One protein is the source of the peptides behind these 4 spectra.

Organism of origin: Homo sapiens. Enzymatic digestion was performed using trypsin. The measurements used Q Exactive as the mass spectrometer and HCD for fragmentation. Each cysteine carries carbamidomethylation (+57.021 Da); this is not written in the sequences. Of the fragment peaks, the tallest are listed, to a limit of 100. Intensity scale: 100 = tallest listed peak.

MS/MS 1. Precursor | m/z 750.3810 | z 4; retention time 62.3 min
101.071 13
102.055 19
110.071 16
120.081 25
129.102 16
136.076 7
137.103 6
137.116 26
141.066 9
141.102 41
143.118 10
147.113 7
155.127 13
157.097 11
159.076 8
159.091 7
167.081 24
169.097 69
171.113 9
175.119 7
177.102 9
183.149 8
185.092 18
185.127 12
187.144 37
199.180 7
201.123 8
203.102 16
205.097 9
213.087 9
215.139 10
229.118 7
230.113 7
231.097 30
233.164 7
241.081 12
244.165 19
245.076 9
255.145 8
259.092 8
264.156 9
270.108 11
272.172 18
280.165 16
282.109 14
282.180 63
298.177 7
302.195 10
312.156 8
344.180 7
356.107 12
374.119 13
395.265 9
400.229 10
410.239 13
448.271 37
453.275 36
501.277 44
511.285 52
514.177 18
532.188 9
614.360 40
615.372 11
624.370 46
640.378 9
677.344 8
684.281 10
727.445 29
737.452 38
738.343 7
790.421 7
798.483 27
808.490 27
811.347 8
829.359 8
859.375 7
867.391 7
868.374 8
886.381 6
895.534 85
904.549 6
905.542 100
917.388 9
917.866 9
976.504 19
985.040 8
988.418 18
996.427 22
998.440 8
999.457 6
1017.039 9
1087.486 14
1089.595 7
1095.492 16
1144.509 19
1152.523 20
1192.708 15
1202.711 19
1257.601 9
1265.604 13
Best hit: K[Label:13C(6)15N(2)]TQEQDEEVGLGTEEDPSLPALLTQPR[Label:13C(6)15N(4)]
Conf.: very strong, 99%
What each peak is:
immonium Q	101.071
immonium E	102.055
y1	185.127
internal PSL-H2O	280.165
y2	282.180
internal PSL	298.177
internal DEE-H2O	356.107
internal DEE	374.119
internal LPAL	395.265
y3	410.239
y8++	453.275
y4	511.285
y5	624.370
y6	737.452
b6	738.343
y7	808.490
b7	867.391
y8	905.542
b8	996.427
b20-NH3++	1087.486
b9	1095.492
b10	1152.523
y11	1202.711
b11	1265.604

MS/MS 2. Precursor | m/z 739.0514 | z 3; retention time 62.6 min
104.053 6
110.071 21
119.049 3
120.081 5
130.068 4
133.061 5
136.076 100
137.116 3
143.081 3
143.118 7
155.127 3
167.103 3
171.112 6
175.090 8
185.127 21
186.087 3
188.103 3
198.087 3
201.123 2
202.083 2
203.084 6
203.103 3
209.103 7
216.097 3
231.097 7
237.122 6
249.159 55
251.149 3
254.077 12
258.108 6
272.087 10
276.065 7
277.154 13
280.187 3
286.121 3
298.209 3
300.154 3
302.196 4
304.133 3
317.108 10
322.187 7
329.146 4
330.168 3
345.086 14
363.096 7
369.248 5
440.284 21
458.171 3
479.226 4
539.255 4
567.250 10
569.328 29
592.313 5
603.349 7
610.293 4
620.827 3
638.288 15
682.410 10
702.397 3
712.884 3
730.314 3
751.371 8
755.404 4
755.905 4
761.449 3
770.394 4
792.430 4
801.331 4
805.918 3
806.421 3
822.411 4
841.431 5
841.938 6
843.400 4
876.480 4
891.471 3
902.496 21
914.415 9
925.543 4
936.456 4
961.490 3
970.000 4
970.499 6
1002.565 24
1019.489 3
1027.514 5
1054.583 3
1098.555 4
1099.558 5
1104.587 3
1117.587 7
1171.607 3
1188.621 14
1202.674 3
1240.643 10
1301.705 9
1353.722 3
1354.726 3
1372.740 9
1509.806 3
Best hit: LYSNDIHAIANTYGIEAALR[Label:13C(6)15N(4)]
Conf.: very strong, 99%
What each peak is:
immonium H	110.071
immonium Y	136.076
internal AA	143.081
internal GI-CO	143.118
internal GI	171.112
y1	185.127
internal AN	186.087
internal NT-CO	188.103
internal NT-H2O	198.087
internal SN	202.083
internal HA	209.103
internal NT	216.097
a2	249.159
internal IH	251.149
b2	277.154
y2	298.209
internal GIE	300.154
internal SND	317.108
internal IHA	322.187
y3	369.248
y4	440.284
y5	569.328
y6	682.410
y14++	755.404
y14++ isotope	755.905
b7	843.400
y8	902.496
y18-NH3++	961.490
y18++	970.000
y18++ isotope	970.499
b9	1027.514
b10	1098.555
b10 isotope	1099.558
y10	1117.587
y11-NH3	1171.607
y11	1188.621
y12	1301.705
y13-H2O	1354.726
y13	1372.740
y14	1509.806

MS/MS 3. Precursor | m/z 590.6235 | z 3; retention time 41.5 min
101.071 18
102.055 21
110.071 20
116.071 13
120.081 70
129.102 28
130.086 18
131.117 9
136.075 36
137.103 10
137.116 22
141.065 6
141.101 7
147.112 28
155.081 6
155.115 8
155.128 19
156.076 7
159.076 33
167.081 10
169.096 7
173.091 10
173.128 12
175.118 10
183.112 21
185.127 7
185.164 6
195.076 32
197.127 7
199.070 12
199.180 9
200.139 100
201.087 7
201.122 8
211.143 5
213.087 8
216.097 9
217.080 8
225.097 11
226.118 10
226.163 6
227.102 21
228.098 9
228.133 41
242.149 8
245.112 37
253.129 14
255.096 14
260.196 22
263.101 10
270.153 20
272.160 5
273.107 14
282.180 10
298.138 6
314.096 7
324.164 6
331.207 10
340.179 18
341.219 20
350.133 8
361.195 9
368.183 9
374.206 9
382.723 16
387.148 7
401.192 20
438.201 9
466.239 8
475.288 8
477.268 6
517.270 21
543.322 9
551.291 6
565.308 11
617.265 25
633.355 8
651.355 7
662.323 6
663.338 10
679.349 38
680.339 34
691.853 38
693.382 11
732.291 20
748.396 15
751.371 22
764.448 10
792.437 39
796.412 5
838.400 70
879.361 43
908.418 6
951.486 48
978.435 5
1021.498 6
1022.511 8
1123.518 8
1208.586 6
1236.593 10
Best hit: LQSHVNIVFDSEMDK[Label:13C(6)15N(2)]
Conf.: very strong, 99%
What each peak is:
immonium Q	101.071
immonium E	102.055
immonium H	110.071
immonium F	120.081
y1-H2O	137.116
y1	155.128
b2	242.149
y2-NH3	253.129
y2	270.153
internal SHV	324.164
b6++	340.179
internal FDS	350.133
y3	401.192
b4	466.239
b5	565.308
y5	617.265
a6	651.355
b6-NH3	662.323
b6	679.349
y6	732.291
b7	792.437
y7	879.361
y8	978.435

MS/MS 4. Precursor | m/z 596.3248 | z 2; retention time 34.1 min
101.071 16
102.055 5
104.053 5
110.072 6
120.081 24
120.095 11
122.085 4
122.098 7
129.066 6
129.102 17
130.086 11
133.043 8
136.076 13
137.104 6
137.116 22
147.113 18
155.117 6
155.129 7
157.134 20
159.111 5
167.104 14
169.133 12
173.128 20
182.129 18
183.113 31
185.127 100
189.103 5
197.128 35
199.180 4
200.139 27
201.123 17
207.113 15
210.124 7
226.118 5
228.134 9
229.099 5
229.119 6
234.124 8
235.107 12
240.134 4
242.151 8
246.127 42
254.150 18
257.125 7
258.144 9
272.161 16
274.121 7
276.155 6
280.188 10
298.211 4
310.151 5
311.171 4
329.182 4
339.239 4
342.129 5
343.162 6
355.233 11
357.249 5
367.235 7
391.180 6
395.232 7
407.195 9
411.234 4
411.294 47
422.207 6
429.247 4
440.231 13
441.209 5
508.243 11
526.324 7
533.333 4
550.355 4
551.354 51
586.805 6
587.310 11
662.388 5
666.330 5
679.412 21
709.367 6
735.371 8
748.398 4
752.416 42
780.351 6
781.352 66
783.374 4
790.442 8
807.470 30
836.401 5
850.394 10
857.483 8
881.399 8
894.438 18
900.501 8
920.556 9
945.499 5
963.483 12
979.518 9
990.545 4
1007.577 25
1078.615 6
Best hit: CLR[Label:13C(6)15N(4)]PEDILR[Label:13C(6)15N(4)]
Conf.: very strong, 99%
What each peak is:
immonium E	102.055
a1	133.043
y1	185.127
a2	246.127
b2	274.121
y2	298.211
internal PED	342.129
b6++	391.180
y3	411.294
b3	440.231
y4	526.324
b5	666.330
y6	752.416
b6	781.352
b7	894.438

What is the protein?
DNA-directed RNA polymerase I subunit RPA1 (POLR1A, O95602).